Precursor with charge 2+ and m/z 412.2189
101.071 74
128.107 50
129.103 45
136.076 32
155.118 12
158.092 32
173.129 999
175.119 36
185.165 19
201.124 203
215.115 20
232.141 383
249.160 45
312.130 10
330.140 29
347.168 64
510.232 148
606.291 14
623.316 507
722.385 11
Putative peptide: TVLYDGR (0.99)
Molecular formula: C36H58N10O12
Monoisotopic mass: 822.4236 Da
Precursor mass error: -0.4 ppm
Bond coverage: 6 of 6
Taxon: Bacillus subtilis
Neutral mass: 822.423 Da
Peak annotations:
- 136.076: imm. Y
- 158.092: y1-NH3+
- 173.129: a2+
- 175.119: y1+
- 201.124: b2+
- 215.115: y2-NH3+
- 232.141: y2+
- 330.140: y3-NH3+
- 347.168: y3+
- 510.232: y4+
- 606.291: y5-NH3+
- 623.316: y5+
- 722.385: y6+

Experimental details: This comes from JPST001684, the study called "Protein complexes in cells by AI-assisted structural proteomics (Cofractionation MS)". The analysed material came from Bacillus subtilis subsp. subtilis str. 168. Conditions of this sample: strain: 168. For digestion, trypsin was used. Tandem mass spectra were obtained on Q Exactive.